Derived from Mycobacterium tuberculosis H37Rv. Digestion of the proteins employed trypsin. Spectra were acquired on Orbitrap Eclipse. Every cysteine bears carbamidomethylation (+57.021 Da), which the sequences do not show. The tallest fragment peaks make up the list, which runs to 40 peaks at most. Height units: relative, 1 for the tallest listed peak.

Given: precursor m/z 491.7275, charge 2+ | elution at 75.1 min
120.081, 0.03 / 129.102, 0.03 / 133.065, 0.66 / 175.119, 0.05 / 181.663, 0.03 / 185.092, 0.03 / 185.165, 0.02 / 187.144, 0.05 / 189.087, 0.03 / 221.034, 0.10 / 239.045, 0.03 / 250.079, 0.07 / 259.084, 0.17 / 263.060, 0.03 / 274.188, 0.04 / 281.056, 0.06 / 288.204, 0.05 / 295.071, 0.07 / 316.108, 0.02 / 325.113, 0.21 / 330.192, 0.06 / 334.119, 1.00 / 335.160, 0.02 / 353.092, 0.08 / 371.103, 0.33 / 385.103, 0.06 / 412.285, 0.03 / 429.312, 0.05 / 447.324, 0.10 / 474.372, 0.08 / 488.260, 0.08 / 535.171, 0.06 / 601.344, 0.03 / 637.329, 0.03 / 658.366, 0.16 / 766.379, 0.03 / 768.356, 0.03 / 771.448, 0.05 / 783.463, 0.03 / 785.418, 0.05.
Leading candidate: SEEFSDLR, highly likely, 90%
Chemical formula: C41H63N11O17 | Calculated mass: 981.4403 Da | Bonds covered: 4 of 7 | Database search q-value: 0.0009 | Observed mass: 981.440 Da | Order taken from the database: S1-E2, F4-D6
Annotation: 120.081 [immonium F]; 175.119 [y1]; 189.087 [a2]; 288.204 [y2]; 637.329 [y5]; 766.379 [y6]
Likely interfering peptide: DPLGIGAANR/2 at m/z 492.27, with 488.260 [y5]; 601.344 [y6]; 658.366 [y7]; 771.448 [y8]